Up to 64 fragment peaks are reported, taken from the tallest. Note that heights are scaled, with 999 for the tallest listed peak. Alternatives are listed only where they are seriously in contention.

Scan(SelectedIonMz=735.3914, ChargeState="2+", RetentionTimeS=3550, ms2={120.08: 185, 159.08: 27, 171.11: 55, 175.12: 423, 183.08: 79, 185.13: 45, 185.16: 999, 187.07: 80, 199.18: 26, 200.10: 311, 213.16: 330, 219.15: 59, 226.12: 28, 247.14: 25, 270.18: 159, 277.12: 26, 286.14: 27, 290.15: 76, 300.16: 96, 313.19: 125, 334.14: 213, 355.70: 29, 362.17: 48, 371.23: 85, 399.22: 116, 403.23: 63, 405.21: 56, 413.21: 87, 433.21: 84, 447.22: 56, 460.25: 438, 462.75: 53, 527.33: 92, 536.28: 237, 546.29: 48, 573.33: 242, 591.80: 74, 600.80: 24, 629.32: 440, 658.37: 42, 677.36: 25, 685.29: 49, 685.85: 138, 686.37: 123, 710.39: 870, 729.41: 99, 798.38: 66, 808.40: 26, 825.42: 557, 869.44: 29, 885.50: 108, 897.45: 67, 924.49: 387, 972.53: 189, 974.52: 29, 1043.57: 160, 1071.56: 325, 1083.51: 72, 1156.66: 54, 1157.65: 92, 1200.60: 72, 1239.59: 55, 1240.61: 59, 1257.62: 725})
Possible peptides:
1) VIGEFVDHLGLDR | very high
Modified residues: none | Precursor mass error: +0.6 ppm | Matched intensity: 80% | Backbone bonds with an ion: 12 of 12 | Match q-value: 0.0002 | Measured neutral mass: 1468.768 Da | Stretches of unproven order: none
Fragment matches:
imm. F: 120.08
GE-CO internal: 159.08
IG internal: 171.11
y1: 175.12
a2: 185.16
GE internal: 187.07
b2: 213.16
FV-CO internal: 219.15
FV internal: 247.14
b3: 270.18
EF internal: 277.12
GLD internal: 286.14
y2: 290.15
IGE internal: 300.16
GEF internal: 334.14
y6++: 355.70
FVD internal: 362.17
a4: 371.23
b4: 399.22
y3: 403.23
y7++: 413.21
GEFV internal: 433.21
IGEF internal: 447.22
y4: 460.25
y8++: 462.75
y9++: 536.28
b5: 546.29
y5: 573.33
y10-H2O++: 591.80
y10++: 600.80
y11++: 629.32
y12++: 685.85
y6: 710.39
y7: 825.42
a8: 869.44
b8: 897.45
y8: 924.49
y9: 1071.56
y10: 1200.60
y11: 1257.62
Apparently also in the isolation window: AQILASGVAMPAALR, 2+, precursor 734.92. Ions: b2 200.10, b3 313.19, y5 527.33, y6 658.37, y7 729.41, y9 885.50, y10 972.53, y11 1043.57, y12 1156.66

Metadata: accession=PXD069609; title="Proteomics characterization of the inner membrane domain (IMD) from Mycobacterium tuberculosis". Sample: Mycobacterium tuberculosis TBR27. The sample: material: inner membrane domain fraction; medium: Middlebrook 7H9 with OADC. Proteins were subjected to digestion with trypsin. The peptides were measured on Q Exactive.